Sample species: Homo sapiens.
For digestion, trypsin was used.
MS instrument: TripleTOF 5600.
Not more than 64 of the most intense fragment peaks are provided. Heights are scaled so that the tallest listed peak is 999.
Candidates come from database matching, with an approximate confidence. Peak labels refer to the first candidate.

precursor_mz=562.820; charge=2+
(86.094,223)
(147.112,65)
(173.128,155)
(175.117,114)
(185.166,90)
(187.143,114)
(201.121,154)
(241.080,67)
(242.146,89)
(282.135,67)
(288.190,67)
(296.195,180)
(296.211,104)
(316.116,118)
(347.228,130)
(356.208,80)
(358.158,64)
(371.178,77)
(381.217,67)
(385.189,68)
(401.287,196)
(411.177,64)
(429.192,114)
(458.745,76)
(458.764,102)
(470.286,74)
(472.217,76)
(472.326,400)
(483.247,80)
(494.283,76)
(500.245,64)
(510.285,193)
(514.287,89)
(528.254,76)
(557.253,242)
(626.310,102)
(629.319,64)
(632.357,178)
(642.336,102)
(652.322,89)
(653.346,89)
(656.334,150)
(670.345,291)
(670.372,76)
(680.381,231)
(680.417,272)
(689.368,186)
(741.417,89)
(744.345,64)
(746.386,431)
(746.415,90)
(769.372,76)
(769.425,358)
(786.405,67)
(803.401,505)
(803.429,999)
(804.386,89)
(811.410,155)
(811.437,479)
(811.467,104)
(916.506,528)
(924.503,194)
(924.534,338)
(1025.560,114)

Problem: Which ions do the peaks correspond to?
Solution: 147.112 y1+ +K; 347.228 y3+ +SI; 510.285 y4+ +Y; 680.381 y6+ +GI; 811.437 y7+ +M; 924.534 y8+ +I; 1025.560 y9+ +T; 201.121 b2+ +VT; 296.195 b3-H2O+; 173.128 a2+; 86.094 imm(L/I)

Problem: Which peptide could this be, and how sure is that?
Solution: VTIMGIYSIK
Chance of being right: 0.99
Next best: n/a